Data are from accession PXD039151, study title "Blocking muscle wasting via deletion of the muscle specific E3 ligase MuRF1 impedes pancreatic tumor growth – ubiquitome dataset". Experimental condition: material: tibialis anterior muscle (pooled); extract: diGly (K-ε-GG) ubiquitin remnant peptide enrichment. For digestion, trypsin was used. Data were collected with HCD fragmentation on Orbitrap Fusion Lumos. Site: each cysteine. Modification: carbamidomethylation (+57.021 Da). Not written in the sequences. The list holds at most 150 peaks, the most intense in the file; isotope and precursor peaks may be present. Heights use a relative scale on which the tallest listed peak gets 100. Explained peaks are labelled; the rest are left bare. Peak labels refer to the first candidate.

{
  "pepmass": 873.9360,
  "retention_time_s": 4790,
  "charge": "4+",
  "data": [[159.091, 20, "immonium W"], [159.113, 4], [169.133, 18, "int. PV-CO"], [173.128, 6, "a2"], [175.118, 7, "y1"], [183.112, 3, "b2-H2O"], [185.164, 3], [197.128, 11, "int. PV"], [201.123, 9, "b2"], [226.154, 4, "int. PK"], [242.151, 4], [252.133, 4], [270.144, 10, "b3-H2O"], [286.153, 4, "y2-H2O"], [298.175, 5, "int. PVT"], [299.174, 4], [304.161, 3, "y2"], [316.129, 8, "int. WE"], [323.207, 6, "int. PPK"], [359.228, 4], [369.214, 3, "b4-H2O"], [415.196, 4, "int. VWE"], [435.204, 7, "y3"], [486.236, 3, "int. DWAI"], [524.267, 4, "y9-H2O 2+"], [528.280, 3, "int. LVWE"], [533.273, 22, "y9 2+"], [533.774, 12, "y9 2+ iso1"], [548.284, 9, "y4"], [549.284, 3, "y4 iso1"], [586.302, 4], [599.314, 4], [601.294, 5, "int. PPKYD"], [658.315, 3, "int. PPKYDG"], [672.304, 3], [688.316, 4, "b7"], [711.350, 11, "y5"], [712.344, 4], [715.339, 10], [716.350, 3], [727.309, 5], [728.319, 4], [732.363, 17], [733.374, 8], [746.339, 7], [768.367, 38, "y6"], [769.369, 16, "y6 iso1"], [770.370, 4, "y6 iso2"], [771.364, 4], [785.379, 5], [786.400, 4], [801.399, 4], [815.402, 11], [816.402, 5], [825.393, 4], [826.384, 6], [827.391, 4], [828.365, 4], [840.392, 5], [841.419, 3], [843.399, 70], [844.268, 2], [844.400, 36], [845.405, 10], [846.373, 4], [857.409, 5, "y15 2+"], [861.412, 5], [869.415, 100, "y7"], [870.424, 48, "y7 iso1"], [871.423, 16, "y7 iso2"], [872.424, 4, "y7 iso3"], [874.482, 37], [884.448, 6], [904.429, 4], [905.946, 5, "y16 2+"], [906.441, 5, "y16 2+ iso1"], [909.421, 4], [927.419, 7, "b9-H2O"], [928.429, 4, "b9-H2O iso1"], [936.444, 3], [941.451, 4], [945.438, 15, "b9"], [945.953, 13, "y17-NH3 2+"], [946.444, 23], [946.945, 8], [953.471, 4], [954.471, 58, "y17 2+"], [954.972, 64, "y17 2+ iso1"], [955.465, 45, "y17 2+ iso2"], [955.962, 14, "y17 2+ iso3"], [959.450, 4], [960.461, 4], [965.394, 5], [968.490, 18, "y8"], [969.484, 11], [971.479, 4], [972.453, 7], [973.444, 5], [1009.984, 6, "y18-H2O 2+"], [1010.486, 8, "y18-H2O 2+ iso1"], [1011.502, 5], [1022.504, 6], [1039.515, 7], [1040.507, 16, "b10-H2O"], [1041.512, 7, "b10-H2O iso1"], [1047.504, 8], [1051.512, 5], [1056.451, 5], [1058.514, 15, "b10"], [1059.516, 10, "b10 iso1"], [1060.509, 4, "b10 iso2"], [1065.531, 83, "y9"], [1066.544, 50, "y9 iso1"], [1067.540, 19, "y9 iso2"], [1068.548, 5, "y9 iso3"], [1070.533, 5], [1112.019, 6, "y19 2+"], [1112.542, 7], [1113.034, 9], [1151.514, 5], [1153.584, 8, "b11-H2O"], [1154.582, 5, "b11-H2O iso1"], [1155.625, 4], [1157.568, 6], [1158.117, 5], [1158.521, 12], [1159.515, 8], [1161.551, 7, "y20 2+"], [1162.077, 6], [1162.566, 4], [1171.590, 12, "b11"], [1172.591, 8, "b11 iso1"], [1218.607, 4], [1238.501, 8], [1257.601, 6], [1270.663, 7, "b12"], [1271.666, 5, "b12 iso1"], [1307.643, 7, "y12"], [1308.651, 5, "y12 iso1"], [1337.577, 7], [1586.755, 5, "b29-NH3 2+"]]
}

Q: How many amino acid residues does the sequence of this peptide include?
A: Residues: 31.

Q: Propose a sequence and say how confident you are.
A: VTSVGEDWAILVWEPPKYDGGQPVTGYLMER
Certainty: 0.99

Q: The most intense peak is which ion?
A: At m/z 869.415 the ion is y7, which denotes the last 7 residues (TGYLMER), charge 1+.

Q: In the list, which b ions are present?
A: b2, b7, b9, b10, b11 and b12.